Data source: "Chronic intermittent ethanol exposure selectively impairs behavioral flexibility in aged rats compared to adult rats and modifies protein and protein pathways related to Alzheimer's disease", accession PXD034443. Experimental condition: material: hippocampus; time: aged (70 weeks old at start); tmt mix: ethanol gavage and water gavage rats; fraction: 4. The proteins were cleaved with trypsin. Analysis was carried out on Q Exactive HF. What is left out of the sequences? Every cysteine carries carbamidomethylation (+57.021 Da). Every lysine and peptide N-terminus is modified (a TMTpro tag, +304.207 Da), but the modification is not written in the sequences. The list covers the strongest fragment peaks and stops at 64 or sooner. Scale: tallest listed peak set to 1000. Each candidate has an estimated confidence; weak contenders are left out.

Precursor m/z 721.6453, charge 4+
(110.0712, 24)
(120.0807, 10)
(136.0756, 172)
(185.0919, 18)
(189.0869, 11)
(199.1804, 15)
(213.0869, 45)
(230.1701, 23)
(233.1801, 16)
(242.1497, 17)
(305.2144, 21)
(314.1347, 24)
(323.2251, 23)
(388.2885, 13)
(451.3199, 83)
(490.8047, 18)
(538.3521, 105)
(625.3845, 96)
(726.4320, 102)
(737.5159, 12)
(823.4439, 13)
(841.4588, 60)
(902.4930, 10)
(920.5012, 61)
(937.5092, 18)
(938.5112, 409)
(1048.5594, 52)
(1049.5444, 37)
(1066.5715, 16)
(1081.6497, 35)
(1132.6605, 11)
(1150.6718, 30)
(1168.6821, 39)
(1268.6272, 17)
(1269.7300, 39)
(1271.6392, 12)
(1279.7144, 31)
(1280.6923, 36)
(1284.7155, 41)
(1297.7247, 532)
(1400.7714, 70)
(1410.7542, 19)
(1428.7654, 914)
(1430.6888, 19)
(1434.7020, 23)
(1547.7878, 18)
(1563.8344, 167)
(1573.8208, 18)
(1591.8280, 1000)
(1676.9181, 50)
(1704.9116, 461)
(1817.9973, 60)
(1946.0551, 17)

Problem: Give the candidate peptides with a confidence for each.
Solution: KGGETSEMYLIQPDTSSK (99%)

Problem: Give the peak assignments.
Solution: imm(Y) at 136.08; internal PD-CO at 185.09; internal TS at 189.09; internal PD at 213.09; internal IQ at 242.15; tag ion at 305.21; internal PDT at 314.13; y1 at 451.32; b4 2+ at 490.80; y2 at 538.35; y3 at 625.38; y4 at 726.43; b1 at 737.52; y5-H2O at 823.44; y5 at 841.46; y6-H2O at 920.50; y6 at 938.51; y7-H2O at 1048.56; y7-NH3 at 1049.54; y7 at 1066.57; b5 at 1081.65; b6-H2O at 1150.67; b6 at 1168.68; a7 at 1269.73; b7-H2O at 1279.71; b7-NH3 at 1280.69; b7 at 1297.72; a8 at 1400.77; b8-H2O at 1410.75; b8 at 1428.77; a9 at 1563.83; b9-H2O at 1573.82; b9 at 1591.83; a10 at 1676.92; b10 at 1704.91; b11 at 1818.00; b12 at 1946.06